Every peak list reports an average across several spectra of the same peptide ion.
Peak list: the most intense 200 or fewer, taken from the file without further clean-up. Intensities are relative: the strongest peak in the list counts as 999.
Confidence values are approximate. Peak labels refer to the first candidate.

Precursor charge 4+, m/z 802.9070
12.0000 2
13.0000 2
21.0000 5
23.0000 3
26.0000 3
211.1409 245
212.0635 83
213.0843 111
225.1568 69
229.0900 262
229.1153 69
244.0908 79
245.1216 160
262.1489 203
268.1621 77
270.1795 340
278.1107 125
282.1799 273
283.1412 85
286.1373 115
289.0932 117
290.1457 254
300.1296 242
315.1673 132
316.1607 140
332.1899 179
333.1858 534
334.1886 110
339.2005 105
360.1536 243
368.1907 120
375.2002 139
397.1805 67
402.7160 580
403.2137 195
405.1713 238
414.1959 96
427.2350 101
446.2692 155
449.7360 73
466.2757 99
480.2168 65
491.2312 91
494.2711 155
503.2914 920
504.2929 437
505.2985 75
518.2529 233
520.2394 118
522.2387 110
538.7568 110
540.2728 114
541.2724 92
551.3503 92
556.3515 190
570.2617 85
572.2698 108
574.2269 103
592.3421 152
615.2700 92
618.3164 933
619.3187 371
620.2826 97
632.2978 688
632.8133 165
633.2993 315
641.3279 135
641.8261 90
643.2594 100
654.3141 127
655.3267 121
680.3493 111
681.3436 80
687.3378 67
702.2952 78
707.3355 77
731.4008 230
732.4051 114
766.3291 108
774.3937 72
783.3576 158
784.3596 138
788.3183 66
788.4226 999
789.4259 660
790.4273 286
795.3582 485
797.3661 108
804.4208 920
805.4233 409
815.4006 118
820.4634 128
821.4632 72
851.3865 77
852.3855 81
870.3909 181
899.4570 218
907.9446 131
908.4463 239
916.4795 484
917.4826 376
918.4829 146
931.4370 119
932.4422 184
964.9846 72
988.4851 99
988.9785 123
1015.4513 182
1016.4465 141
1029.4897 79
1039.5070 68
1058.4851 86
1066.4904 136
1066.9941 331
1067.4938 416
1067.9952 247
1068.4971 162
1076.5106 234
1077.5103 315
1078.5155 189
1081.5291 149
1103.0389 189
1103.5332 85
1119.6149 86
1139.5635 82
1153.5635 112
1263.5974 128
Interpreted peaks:
mz,ion
332.1899,y3 +NAK
592.3421,y5 +FL
402.7160,y7(2+) +PD
907.9446,y16(2+)
375.2002,b4
1081.5291,b10
641.3279,b12(2+) +VT
988.4851,b18(2+)
1153.5635,b21(2+) +TTQ
315.1673,y3-NH3
632.8133,b12-NH3(2+)
403.2137,y7(2+) M+1
641.8261,b12(2+) M+1
908.4463,y16(2+) M+1
988.9785,b18(2+) M+1
Putative peptide: AGVFYDKVSNVTIWGNHSTTQVPDFLNAK
ID confidence: fairly high
PTMs: none | Formula: C146H218N38O44 | Share of listed intensity explained: 11% | Backbone bonds with an ion: 9 of 28

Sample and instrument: The specimen is from Zea mays. How were the ions fragmented? By CID.